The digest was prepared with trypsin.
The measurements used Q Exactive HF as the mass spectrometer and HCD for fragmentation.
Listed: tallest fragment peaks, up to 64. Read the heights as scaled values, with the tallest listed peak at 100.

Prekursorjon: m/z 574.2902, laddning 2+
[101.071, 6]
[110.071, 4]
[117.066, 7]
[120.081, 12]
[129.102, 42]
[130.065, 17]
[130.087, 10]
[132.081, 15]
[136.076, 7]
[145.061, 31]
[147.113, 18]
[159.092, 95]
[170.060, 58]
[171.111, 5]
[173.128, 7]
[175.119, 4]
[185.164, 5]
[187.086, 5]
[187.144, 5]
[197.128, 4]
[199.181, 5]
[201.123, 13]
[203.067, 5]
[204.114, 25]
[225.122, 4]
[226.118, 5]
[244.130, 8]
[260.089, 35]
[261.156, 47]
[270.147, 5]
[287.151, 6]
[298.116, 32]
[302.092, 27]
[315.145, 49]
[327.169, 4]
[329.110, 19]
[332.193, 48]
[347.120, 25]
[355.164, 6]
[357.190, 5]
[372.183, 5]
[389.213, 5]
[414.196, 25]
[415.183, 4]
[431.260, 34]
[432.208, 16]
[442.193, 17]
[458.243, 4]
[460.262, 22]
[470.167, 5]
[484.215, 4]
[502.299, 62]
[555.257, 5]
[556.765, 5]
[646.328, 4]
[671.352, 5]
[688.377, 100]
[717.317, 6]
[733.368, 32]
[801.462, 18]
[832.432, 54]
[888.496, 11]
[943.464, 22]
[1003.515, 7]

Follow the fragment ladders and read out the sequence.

The precursor at m/z 574.2902 with charge 2+ has a neutral mass of 1146.566 Da.

y series, reading in from the C-terminus, initial value water plus a proton (19.018):
y1 147.113: +128.095 = K
y2 261.156: +114.043 = N
y3 332.193: +71.037 = A
y4 431.260: +99.067 = V
y5 502.299: +71.039 = A
y6 688.377: +186.078 = W
y7 801.462: +113.085 = L/I
y8 888.496: +87.034 = S
y9 1003.515: +115.019 = D
Difference between MH+ and the last y ion: 144.06 = a mass that would fit G + S

From a start of one proton (1.007), the b ions read from the N-terminal end:
b2 145.061: +144.054 = a mass that would fit G + S
b3 260.089: +115.028 = D
b4 347.120: +87.031 = S
b? 717.317: +370.197 = residues not identified by this step

So far the sequence reads <gap 144.054>DSLWAVANK, with masses in place of the unread parts. I and L are not distinguished.

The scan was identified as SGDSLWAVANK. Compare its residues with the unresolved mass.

The gap of 144.054 is SG, calculated 144.053.
Calculated mass 1146.567 Da; observed 1146.566 Da.

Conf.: confident
Peak assignments: 688.377 y6 | 159.092 imm(W) | 502.299 y5 | 332.193 y3 | 261.156 y2 | 129.102 y1-H2O | 260.089 b3 | 431.260 y4 | 145.061 b2 | 347.120 b4 | 329.110 b4-H2O | 801.462 y7 | 147.113 y1 | 442.193 b5-H2O | 201.123 int SL | 888.496 y8 | 130.087 y1-NH3 | 244.130 y2-NH3 | 1003.515 y9 | 117.066 a2 | 173.128 int SL-CO | 717.317 b7 | 171.111 int AV | 671.352 y6-NH3 | 357.190 int WAV | 203.067 int DS | 458.243 int SLWA